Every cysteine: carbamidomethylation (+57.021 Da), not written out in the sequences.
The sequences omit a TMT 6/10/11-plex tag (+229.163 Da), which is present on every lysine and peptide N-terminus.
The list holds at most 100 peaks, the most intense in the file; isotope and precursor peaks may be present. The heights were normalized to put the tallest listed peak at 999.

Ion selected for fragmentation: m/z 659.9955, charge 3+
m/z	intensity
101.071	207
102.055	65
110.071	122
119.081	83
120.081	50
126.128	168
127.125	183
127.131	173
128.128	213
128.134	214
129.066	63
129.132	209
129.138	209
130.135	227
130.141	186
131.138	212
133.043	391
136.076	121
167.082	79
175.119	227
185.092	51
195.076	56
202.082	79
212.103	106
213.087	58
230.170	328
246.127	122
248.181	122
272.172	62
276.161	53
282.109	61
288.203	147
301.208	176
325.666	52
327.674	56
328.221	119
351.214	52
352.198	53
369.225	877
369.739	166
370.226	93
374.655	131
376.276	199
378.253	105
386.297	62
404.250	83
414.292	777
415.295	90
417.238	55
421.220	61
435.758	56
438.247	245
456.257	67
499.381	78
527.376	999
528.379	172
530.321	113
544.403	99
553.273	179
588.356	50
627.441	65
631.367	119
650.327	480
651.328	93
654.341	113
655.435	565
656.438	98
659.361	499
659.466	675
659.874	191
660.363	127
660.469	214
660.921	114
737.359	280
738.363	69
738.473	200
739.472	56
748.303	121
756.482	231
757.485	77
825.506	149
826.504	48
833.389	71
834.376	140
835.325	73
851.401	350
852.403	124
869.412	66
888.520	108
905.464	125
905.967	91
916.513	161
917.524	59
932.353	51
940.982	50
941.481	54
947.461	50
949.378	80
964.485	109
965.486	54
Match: ALIQTCLNSPDS[+79.9663]PPR (0.99)
PTMs: phosphorylation on S12
Bonds covered: 11 of 14
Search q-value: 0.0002
Protein: Serum response factor (Srf, A6JIQ4)
Location: 209-223
Precursor neutral mass: 1976.965 Da
Order not fixed by the main ion series: N8-S9, P10-S12
Peak assignments: 101.071 (immonium Q) | 126.128 (reporter ion) | 127.125 (reporter ion) | 127.131 (reporter ion) | 128.128 (reporter ion) | 128.134 (reporter ion) | 129.132 (reporter ion) | 129.138 (reporter ion) | 130.135 (reporter ion) | 130.141 (reporter ion) | 131.138 (reporter ion) | 133.043 (immonium C(cam)) | 167.082 (internal-SP-18) | 175.119 (y1) | 185.092 (internal-SP) | 202.082 (internal-NS) | 213.087 (internal-PD) | 230.170 (intact tag) | 272.172 (y2) | 301.208 (b1) | 325.666 (y6-98^2) | 351.214 (y3-18) | 352.198 (y3-17) | 369.225 (y3) | 370.226 (y3 isotope) | 374.655 (y6^2) | 386.297 (a2) | 414.292 (b2) | 415.295 (b2 isotope) | 438.247 (y4-98) | 499.381 (a3) | 527.376 (b3) | 528.379 (b3 isotope) | 553.273 (y5-98) | 627.441 (a4) | 650.327 (y6-98) | 651.328 (y6-98 isotope) | 655.435 (b4) | 656.438 (b4 isotope) | 737.359 (y7-98) | 738.363 (y7-98 isotope) | 738.473 (b5-18) | 739.472 (b5-18 isotope) | 748.303 (y6) | 756.482 (b5) | 757.485 (b5 isotope) | 851.401 (y8-98) | 852.403 (y8-98 isotope) | 888.520 (a6) | 916.513 (b6) | 917.524 (b6 isotope) | 932.353 (y8-17) | 949.378 (y8) | 964.485 (y9-98) | 965.486 (y9-98 isotope)

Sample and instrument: The specimen is from Rattus norvegicus. Conditions of this sample: strain: INS-1E; material: cell lysate; medium: Krebs-Ringer bicarbonate HEPES buffer; extract: TiO2 phosphopeptide-enriched; multiplexed conditions: high glucose 16.7 mM and low glucose 2.5 mM at 5, 30 and 60 min. Enzyme used for proteolysis: trypsin. Measurements were performed with LTQ Orbitrap Elite as the instrument.